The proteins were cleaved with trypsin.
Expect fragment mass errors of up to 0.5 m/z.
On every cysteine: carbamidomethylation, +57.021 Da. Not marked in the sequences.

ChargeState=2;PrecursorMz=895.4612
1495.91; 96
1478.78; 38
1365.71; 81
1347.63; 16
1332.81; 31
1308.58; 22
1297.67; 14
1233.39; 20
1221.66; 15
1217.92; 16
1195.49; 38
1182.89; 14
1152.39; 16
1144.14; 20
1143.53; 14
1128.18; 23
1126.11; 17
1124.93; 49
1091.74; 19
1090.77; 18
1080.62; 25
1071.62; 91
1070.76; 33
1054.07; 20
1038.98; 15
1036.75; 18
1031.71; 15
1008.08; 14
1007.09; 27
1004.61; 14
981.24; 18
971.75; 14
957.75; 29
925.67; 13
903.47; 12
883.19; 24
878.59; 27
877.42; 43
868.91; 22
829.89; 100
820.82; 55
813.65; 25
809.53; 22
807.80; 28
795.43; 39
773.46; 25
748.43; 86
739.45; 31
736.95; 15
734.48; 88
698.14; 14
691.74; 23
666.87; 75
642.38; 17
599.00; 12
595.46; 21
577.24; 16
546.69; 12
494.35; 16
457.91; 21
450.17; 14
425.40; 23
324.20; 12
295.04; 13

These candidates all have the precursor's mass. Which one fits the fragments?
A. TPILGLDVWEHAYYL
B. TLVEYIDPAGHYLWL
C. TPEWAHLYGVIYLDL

A fits best. Count of matched b and y ions: 19 for A, 5 for B and 1 for C.

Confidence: very high, 99%
Ion assignments:
m/z 425.40: b4
m/z 595.46: b6
m/z 666.87: b12^2+
m/z 748.43: b13^2+
m/z 795.43: y6
m/z 809.53: b8
m/z 829.89: b14^2+
m/z 1080.62: y8
m/z 1195.49: y9
m/z 1308.58: y10
m/z 1332.81: b12
m/z 1365.71: y11
m/z 1478.78: y12
m/z 1495.91: b13